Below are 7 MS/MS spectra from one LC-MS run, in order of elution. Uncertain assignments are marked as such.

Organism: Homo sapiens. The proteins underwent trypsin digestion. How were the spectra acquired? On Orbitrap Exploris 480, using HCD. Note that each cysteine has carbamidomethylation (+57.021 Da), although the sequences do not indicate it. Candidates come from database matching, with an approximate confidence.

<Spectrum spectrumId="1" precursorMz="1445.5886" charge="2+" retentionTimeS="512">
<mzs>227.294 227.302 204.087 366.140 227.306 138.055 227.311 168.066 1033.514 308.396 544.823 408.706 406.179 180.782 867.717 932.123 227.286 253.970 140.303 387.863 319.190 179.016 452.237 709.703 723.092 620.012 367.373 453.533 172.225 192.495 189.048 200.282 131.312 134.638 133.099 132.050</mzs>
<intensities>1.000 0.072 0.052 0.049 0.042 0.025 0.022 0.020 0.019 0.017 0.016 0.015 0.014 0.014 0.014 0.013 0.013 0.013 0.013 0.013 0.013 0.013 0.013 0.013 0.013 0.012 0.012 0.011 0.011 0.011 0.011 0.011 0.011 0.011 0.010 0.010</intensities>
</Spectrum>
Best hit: no reliable match
Precursor neutral mass: 2889.163 Da

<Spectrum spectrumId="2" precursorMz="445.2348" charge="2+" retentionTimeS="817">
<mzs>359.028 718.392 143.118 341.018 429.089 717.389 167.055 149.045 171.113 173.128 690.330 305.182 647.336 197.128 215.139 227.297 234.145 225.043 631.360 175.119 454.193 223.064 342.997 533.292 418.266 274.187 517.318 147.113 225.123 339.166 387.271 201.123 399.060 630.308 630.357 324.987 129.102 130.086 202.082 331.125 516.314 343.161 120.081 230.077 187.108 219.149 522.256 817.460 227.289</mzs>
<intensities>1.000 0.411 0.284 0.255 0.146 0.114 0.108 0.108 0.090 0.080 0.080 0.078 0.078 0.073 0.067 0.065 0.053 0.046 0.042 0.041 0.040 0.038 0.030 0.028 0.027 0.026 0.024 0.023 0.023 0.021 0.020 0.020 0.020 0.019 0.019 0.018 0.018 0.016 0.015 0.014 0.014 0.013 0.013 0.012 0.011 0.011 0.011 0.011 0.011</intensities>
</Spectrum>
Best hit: ELNDIASK, 90%
Bonds covered: 6 of 7
Precursor neutral mass: 888.455 Da
Peaks accounted for: y1-H2O at 129.102, y1-NH3 at 130.086, y1 at 147.113, y4-NH3²⁺ at 201.123, a2 at 215.139, b2-H2O at 225.123, y2 at 234.145, y3 at 305.182, b3-H2O at 339.166, y4 at 418.266, b4-H2O at 454.193, y5 at 533.292, y6-NH3 at 630.308, y6 at 647.336

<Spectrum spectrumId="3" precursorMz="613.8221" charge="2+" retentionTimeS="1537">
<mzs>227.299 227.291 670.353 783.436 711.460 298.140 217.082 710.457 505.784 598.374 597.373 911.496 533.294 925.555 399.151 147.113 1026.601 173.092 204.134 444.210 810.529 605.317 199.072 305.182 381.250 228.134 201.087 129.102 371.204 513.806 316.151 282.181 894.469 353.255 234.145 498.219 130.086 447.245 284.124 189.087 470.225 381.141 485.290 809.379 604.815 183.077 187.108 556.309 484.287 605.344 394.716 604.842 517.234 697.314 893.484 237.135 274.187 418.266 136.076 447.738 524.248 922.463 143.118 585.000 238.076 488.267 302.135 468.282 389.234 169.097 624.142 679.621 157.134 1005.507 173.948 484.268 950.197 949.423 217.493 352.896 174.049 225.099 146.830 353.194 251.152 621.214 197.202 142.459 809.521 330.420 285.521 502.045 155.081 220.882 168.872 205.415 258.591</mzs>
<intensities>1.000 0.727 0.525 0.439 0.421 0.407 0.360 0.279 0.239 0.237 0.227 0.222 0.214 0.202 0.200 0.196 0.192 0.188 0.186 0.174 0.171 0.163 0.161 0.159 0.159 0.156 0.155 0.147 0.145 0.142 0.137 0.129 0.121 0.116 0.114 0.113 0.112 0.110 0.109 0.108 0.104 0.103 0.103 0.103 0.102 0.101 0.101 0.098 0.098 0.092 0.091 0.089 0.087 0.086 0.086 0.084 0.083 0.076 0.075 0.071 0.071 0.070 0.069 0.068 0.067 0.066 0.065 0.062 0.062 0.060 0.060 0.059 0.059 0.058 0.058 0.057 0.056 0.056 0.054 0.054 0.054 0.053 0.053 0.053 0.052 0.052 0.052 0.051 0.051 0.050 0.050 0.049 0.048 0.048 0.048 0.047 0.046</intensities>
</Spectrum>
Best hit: DTVQIHDITGK, 99%
Bonds covered: 10 of 10
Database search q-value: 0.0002
Protein: Fibrinogen gamma chain (FGG, P02679)
Residues: 167-177
Precursor neutral mass: 1225.630 Da
Peaks accounted for: y1-H2O at 129.102, y1-NH3 at 130.086, y1 at 147.113, y2-NH3 at 187.108, a2 at 189.087, b2-H2O at 199.072, y2 at 204.134, b2 at 217.082, b3-H2O at 298.140, y3 at 305.182, b3 at 316.151, y4 at 418.266, b4 at 444.210, y8-H2O²⁺ at 447.245, y8-NH3²⁺ at 447.738, y9²⁺ at 505.784, y5 at 533.294, y10²⁺ at 556.309, precursor-H2O²⁺ at 604.815, y6 at 670.353, y7 at 783.436, b7 at 809.379, y8-H2O at 893.484, y8-NH3 at 894.469, y8 at 911.496, b8 at 922.463, b9-H2O at 1005.507
Probable co-eluting peptide: EATDVIIIHSK (2+, m/z 613.34): b2 at 201.087, y2 at 234.145, b3 at 302.135, y3 at 371.204, y4 at 484.287, y5 at 597.373, y6 at 710.457, y7 at 809.521

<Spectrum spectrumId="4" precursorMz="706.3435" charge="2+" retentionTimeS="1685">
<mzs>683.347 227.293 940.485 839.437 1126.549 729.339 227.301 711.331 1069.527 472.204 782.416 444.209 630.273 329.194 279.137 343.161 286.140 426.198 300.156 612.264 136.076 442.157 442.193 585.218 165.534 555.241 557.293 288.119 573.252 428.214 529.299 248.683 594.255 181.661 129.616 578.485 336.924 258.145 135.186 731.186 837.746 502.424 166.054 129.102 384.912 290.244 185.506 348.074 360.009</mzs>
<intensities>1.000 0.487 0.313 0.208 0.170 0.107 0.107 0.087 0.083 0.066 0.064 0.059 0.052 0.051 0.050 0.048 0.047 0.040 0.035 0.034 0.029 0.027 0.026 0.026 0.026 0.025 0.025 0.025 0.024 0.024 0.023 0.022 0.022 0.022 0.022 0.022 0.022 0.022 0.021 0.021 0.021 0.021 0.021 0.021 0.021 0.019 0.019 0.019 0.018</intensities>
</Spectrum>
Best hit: GDIGETGVPGAEGPR, 99%
Bonds covered: 7 of 14
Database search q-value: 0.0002
Protein: Adiponectin (ADIPOQ, Q15848)
Residues: 78-92
Precursor neutral mass: 1410.672 Da
Peaks accounted for: a3 at 258.145, b3 at 286.140, int(GET) at 288.119, int(IGE) at 300.156, y3 at 329.194, b4 at 343.161, a5 at 444.209, b5 at 472.204, b6-H2O at 555.241, b6 at 573.252, b7-H2O at 612.264, b7 at 630.273, y7 at 683.347, b8-H2O at 711.331, b8 at 729.339, y8 at 782.416, y9 at 839.437, y10 at 940.485, y11 at 1069.527, y12 at 1126.549

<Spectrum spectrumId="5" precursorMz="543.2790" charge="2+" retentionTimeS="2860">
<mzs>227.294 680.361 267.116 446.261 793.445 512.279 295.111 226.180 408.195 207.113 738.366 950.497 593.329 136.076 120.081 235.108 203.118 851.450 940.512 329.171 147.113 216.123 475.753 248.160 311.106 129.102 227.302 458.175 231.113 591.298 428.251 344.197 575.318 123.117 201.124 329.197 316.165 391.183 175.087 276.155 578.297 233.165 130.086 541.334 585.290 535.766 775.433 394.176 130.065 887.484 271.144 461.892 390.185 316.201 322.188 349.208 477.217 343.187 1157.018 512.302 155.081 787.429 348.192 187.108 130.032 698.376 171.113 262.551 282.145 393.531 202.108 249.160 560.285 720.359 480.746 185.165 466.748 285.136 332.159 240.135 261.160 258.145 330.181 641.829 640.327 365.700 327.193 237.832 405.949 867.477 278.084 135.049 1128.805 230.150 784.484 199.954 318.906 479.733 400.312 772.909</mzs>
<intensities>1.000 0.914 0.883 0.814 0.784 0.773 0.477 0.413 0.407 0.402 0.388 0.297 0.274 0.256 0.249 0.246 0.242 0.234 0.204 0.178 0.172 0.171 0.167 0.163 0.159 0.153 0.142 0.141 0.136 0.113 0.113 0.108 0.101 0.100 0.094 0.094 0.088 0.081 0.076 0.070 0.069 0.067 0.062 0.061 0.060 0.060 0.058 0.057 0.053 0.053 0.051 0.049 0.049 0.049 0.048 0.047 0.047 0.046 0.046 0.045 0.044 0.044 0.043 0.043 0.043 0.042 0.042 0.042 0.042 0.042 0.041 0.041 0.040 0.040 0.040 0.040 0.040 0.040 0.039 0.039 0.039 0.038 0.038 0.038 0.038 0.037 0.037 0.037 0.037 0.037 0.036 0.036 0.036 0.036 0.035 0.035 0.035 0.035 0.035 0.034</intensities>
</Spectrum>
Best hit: AYIFSIDEK, 99%
Bonds covered: 6 of 8
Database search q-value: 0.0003
Protein: Integrin alpha-4 (ITGA4, P13612)
Residues: 281-289
Precursor neutral mass: 1084.543 Da
Peaks accounted for: immonium F at 120.081, y1-H2O at 129.102, y1-NH3 at 130.086, immonium Y at 136.076, y1 at 147.113, a2 at 207.113, b2 at 235.108, y2-H2O at 258.145, y2 at 276.155, b3-H2O at 330.181, b3 at 348.192, y3 at 391.183, y5 at 591.298, y6-H2O at 720.359, y6 at 738.366, y7 at 851.450
Probable co-eluting peptide: M[+15.9949]FLSFPTTK (2+, m/z 544.28): y2 at 248.160, b2 at 295.111, y3 at 349.208, b3 at 408.195, y4 at 446.261, y5 at 593.329, y6 at 680.361, y7 at 793.445, y8 at 940.512

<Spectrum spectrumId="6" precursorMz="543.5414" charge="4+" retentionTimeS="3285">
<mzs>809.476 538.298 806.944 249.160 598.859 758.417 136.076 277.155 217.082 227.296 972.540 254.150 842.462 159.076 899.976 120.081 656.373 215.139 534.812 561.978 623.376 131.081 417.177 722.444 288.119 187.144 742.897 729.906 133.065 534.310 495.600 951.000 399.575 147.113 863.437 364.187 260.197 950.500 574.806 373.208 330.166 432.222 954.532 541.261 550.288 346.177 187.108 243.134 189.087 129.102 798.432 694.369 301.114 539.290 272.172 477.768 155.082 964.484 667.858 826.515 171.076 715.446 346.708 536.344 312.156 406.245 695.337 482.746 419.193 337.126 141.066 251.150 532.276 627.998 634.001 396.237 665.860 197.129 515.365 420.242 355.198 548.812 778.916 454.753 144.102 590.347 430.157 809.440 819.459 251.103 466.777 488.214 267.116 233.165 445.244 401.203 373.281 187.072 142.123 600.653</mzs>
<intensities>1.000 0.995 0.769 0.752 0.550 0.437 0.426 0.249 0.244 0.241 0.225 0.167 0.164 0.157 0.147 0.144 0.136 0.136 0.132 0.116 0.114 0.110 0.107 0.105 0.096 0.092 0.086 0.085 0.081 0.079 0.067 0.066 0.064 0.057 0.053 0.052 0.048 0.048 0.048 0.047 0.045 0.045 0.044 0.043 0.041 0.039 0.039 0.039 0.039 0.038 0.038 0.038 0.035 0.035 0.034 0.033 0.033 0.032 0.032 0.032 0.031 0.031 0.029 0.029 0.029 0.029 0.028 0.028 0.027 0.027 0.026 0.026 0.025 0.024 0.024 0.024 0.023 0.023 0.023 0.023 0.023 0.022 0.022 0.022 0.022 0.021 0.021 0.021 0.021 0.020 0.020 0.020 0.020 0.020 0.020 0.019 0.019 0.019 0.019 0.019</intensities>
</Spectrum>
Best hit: GTITDAPGFDPLRDAEVLRK, 99%
Bonds covered: 12 of 19
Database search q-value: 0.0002
Protein: Annexin A11 (ANXA11, P50995)
Residues: 192-211
Precursor neutral mass: 2170.136 Da
Peaks accounted for: immonium F at 120.081, y1-H2O at 129.102, a2 at 131.081, b2-H2O at 141.066, y1 at 147.113, int(PG) at 155.082, b2 at 159.076, int(DA) at 187.072, int(TI-CO) at 187.144, int(TD-CO) at 189.087, int(TI-H2O) at 197.129, int(TI) at 215.139, int(TD) at 217.082, b3-H2O at 254.150, int(TDA) at 288.119, int(ITD-H2O) at 312.156, int(ITD) at 330.166, b4-H2O at 355.198, b4 at 373.208, y10³⁺ at 399.575, int(ITDA) at 401.203, int(PGFD) at 417.177, y4 at 515.365, y14³⁺ at 538.298, precursor-NH3⁴⁺ at 539.290, b6-H2O at 541.261, y15³⁺ at 561.978, y10-NH3²⁺ at 590.347, y10²⁺ at 598.859, y17³⁺ at 634.001, y11²⁺ at 656.373, b8-H2O at 695.337, y6 at 715.446, y12²⁺ at 729.906, y13²⁺ at 758.417, y14-NH3²⁺ at 798.432, y14²⁺ at 806.944, y15²⁺ at 842.462, y16²⁺ at 899.976, y17²⁺ at 950.500, y17²⁺ M+1 at 951.000
Probable co-eluting peptide: LYSVSYLLK (2+, m/z 543.32): y2 at 260.197, b2 at 277.155, b3 at 364.187, y3 at 373.281, y4 at 536.344, b5 at 550.288, y5 at 623.376, y6 at 722.444, y7 at 809.476, y8 at 972.540

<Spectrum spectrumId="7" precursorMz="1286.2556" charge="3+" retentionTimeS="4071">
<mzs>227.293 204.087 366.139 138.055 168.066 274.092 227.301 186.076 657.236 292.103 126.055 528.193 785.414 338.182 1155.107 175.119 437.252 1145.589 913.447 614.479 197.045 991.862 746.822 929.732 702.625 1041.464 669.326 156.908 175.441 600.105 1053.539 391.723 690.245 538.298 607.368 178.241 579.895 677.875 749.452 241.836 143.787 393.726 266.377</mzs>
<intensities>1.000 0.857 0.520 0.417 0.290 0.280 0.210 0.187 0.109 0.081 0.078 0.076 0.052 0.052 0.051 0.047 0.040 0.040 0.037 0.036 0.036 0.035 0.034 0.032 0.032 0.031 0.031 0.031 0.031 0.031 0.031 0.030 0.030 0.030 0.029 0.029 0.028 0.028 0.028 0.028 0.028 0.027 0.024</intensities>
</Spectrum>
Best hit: unassigned
Precursor neutral mass: 3855.745 Da